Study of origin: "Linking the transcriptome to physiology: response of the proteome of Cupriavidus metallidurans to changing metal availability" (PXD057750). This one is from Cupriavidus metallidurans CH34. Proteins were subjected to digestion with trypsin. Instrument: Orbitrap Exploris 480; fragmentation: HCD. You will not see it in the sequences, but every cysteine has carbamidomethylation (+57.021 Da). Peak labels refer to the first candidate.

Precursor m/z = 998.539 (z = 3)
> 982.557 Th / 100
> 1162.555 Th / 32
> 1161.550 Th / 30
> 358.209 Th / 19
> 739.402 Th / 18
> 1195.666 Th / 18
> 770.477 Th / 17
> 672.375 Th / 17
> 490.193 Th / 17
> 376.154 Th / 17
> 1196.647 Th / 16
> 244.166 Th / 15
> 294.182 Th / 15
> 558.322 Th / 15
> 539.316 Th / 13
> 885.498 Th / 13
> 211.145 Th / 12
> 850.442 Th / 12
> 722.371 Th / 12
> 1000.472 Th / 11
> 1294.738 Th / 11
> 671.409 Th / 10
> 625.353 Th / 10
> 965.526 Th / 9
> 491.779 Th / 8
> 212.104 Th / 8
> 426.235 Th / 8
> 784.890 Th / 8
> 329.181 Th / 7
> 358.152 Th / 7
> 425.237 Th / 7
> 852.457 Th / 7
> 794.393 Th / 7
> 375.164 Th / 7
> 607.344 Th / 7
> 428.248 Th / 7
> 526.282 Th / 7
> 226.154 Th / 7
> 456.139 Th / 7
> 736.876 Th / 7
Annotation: 244.166 y2 +PK | 358.209 y3 +N | 558.322 y5 +TV | 671.409 y6 +L | 770.477 y7 +V | 885.498 y8 +N[+0.9840] | 982.557 y9 +P | 491.779 y9²⁺ | 1195.666 y11 +NV | 1294.738 y12 +V | 212.104 b2 +NP | 375.164 b3 +Y | 490.193 b4 +D | 1161.550 b10 | 736.876 b13²⁺ +PIT | 850.442 b15²⁺ +NL | 226.154 y2-H2O | 965.526 y9-NH3 | 784.890 b14-H2O²⁺ | 211.145 PI internal | 329.181 ITN internal | 376.154 PYD internal | 425.237 PN[+0.9840]VL internal | 426.235 PITN internal | 428.248 TNLV internal | 539.316 PITNL internal | 625.353 PN[+0.9840]VLTV internal | 672.375 PIKDFA internal | 1162.555 b10 M+1
Peptide call: NPYDPIKDFAPITNLVNVPN[+0.9840]VLTVNPK [near certain]
PTMs: deamidation on N20
Observed mass: 2992.595 Da